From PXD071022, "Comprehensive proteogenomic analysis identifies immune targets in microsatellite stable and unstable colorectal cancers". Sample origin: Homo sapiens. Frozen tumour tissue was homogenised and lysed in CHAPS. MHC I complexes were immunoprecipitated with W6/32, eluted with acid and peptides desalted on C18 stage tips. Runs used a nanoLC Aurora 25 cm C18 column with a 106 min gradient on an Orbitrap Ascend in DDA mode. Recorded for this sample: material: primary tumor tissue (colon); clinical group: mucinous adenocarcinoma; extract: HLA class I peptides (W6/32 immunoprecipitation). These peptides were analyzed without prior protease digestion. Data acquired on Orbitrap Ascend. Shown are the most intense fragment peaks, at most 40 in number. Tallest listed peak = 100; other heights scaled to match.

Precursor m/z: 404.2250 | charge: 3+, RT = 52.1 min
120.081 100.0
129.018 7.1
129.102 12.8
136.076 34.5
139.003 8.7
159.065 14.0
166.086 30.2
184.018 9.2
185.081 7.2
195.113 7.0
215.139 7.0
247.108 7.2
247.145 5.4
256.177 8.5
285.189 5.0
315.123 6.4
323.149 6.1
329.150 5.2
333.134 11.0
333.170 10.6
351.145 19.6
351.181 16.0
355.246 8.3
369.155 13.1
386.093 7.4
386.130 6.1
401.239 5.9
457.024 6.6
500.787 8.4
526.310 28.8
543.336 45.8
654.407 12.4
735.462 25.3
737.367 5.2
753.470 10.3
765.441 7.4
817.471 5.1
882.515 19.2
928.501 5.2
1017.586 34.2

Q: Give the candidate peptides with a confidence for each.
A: RVVNGKVEYF [0.99]

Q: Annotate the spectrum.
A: y1 166.086; y2 329.150; b2 256.177; b3 355.246; b5 526.310; b6 654.407; b7 753.470; b8 882.515; b2-NH3²⁺ 120.081; b7-H2O 735.462; immonium Y 136.076

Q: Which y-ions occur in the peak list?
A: y1 and y2.